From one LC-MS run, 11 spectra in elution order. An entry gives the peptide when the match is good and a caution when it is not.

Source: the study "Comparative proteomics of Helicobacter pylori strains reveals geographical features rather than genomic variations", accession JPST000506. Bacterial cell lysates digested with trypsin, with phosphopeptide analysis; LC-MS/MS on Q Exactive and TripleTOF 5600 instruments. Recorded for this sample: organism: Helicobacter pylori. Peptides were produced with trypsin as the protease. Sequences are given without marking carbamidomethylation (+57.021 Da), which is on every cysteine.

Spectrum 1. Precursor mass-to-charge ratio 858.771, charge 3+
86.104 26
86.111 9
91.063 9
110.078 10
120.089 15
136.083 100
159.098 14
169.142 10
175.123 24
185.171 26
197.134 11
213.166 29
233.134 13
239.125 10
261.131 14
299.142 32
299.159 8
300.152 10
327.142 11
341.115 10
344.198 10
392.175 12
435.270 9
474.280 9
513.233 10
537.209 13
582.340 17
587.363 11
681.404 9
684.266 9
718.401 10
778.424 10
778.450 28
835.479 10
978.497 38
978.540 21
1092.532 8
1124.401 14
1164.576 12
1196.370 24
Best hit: IVIFVEHTSNDLNNPYMLLWR (low)
Ions assigned: 474.28 is y3 | 587.36 is y4 | 718.40 is y5 | 978.54 is y7

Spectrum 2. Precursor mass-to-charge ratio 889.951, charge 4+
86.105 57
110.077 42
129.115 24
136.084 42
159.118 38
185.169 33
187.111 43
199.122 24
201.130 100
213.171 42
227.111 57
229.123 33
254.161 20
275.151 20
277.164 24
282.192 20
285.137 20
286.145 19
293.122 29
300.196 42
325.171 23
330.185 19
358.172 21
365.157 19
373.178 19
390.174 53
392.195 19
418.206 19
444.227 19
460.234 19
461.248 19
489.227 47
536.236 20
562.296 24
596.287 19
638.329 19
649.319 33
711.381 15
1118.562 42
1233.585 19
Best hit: SVIVLPEYVINPFFHHNM[Oxidation]GLDVNEISDQSAR (low)
Ions assigned: 129.12 is R immonium | 159.12 is a2 | 187.11 is b2 | 300.20 is b3 | 444.23 is y4-NH3 | 461.25 is y4 | 1118.56 is y10 | 1233.59 is y11

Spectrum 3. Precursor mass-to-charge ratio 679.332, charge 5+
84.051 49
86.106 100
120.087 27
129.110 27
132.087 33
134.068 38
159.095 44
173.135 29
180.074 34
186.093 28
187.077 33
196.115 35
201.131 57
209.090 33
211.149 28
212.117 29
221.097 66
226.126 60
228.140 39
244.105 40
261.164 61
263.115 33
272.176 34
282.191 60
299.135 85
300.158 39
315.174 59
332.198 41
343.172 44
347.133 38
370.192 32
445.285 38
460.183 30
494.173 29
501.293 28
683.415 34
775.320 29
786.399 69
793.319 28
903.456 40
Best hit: GELCGEFPLAIWQTGSGTQTNMNLNEVIANK (low)
Ions assigned: 159.10 is W immonium | 300.16 is b3 | 315.17 is y3-NH3 | 332.20 is y3 | 445.29 is y4 | 460.18 is b4 | 775.32 is b7-H2O | 786.40 is y14-H2O++ | 793.32 is b7

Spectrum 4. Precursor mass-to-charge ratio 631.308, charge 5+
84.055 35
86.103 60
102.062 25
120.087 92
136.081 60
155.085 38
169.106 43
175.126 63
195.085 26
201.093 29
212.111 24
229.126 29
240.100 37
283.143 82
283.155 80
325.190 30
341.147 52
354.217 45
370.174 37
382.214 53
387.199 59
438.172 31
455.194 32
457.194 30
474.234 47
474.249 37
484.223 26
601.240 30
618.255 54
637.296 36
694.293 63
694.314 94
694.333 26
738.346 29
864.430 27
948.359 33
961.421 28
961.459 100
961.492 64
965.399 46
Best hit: NPENYFAEVEQAAFTPANVVPGIGYSPDR (fairly high)
Modified residues: none
Formula: C142H206N36O46
Theoretical neutral mass: 3151.4887 Da
Protein match: Catalase (katA, Q9ZKX5)
Residues whose order the peaks leave open: N1-E3, F6-E8, V9-V20, G22-I23, P27-R29
Ions assigned: 283.14 is int(PAN) | 325.19 is int(PGIG) | 341.15 is b3 | 370.17 is y3-NH3 | 387.20 is y3 | 455.19 is b4 | 474.23 is y4 | 618.26 is b5 | 637.30 is y5 | 694.31 is y6 | 864.43 is y8 | 948.36 is b8-NH3 | 961.46 is y9 | 965.40 is b8

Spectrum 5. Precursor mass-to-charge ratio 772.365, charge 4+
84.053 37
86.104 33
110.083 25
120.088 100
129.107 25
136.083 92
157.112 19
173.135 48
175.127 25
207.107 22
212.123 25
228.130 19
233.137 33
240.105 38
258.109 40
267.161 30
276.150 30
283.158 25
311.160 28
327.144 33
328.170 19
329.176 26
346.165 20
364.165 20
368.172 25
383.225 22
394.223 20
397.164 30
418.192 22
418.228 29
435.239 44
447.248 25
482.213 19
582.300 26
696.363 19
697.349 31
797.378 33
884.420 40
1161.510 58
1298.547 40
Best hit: GVEQSLTVGAYFFQNFHNYSTNFPYR (low)
Ions assigned: 397.16 is b4-NH3 | 435.24 is y3 | 582.30 is y4 | 697.35 is b7-H2O | 884.42 is y7 | 1161.51 is y9

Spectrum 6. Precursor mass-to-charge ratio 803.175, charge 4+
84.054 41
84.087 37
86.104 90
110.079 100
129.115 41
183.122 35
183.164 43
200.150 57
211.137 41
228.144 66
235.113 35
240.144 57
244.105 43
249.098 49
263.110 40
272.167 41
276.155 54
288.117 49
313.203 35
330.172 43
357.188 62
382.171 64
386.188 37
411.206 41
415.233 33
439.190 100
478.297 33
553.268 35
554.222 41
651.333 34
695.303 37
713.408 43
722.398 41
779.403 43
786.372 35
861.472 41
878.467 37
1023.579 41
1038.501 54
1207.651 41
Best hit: [Gln->pyro-Glu]-QVNGGLKPVFALGHSLGEVSAVSLSGALDFEK (low)
Ions assigned: 276.16 is y2 | 382.17 is b4 | 439.19 is b5 | 651.33 is y5 | 779.40 is y7 | 1023.58 is b10 | 1207.65 is b25-NH3++

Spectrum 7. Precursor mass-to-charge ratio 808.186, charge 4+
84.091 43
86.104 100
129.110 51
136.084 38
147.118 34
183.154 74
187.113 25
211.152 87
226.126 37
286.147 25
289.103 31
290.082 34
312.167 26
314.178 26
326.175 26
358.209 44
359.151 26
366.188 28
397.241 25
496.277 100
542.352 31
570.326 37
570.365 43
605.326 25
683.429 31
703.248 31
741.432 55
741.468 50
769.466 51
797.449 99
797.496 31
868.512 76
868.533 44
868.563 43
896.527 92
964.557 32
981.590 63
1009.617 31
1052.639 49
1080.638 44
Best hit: RSGGIVIGGVIAPIFFATCEDSGALPIVADVK (low)
Ions assigned: 129.11 is a1 | 226.13 is b2-H2O | 358.21 is int(PIF) | 570.33 is b6 | 683.43 is b7 | 741.43 is y7 | 769.47 is a9 | 797.45 is b9 | 868.53 is a10 | 896.53 is b10 | 964.56 is y10-H2O | 1009.62 is b11 | 1080.64 is b12

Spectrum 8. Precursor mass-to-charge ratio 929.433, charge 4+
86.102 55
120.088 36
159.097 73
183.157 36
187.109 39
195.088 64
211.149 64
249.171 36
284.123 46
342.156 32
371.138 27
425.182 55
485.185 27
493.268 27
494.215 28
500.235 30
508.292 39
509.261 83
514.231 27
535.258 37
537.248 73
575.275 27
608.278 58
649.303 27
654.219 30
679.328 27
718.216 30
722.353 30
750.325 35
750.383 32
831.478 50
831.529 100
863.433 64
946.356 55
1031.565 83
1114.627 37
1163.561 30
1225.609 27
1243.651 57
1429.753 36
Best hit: DGLNHAAAIWNPEGDM[Oxidation]GDVEIWEM[Oxidation]AEPLLYLGR (low)
Ions assigned: 508.29 is y4 | 537.25 is b5 | 608.28 is b6 | 679.33 is b7 | 863.43 is b9 | 1114.63 is y10-CH4SO | 1163.56 is b11 | 1429.75 is y12-CH4SO

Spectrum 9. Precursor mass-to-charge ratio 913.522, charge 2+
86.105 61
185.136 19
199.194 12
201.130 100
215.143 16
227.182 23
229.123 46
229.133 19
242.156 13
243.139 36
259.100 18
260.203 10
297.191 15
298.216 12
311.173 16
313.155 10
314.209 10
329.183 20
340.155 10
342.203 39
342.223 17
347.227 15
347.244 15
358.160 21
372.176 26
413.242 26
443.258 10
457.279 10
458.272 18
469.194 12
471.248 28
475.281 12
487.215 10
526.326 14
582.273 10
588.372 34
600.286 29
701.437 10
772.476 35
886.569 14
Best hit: DLLEEIDLIALLQSLK (fairly high)
Modified residues: none
Formula: C83H144N18O27
Theoretical neutral mass: 1825.0448 Da
Residues whose order the peaks leave open: D1-L3, I6-L11, S14-K16
Ions assigned: 311.17 is int(LQS-H2O) | 314.21 is a3 | 329.18 is int(LQS) | 342.20 is b3 | 347.23 is y3 | 358.16 is int(EID) | 372.18 is int(LEE) | 413.24 is int(DLIA) | 457.28 is y4-H2O | 471.25 is b4 | 475.28 is y4 | 582.27 is b5-H2O | 588.37 is y5 | 600.29 is b5

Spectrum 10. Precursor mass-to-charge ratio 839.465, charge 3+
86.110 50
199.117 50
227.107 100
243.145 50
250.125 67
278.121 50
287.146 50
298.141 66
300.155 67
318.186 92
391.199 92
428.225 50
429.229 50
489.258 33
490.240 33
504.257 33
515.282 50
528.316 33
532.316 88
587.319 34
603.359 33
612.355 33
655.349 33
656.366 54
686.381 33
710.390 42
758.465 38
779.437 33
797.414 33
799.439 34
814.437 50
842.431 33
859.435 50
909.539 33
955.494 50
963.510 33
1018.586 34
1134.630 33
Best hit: WLLNQGFLPEAIVNYLITIGNK (low)
Ions assigned: 515.28 is y5-NH3 | 655.35 is b5 | 758.47 is y7 | 859.44 is b7 | 955.49 is b8-NH3 | 1134.63 is y10

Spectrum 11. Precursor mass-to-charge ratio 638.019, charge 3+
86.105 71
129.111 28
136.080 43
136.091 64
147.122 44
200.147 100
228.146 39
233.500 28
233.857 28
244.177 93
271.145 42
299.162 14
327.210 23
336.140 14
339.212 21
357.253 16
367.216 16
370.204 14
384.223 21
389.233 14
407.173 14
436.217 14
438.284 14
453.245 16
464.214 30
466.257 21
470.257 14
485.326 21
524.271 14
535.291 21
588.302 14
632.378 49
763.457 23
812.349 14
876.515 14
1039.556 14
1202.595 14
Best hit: NIVGNVLYYLMFGALPK (fairly high)
Modified residues: none
Formula: C92H142N20O22S
Theoretical neutral mass: 1911.0328 Da
Residues whose order the peaks leave open: N1-G4, N5-Y8, L10-M11, F12-A14, L15-K17
Ions assigned: 357.25 is y3 | 384.22 is b4 | 632.38 is y6 | 876.52 is y8 | 1039.56 is y9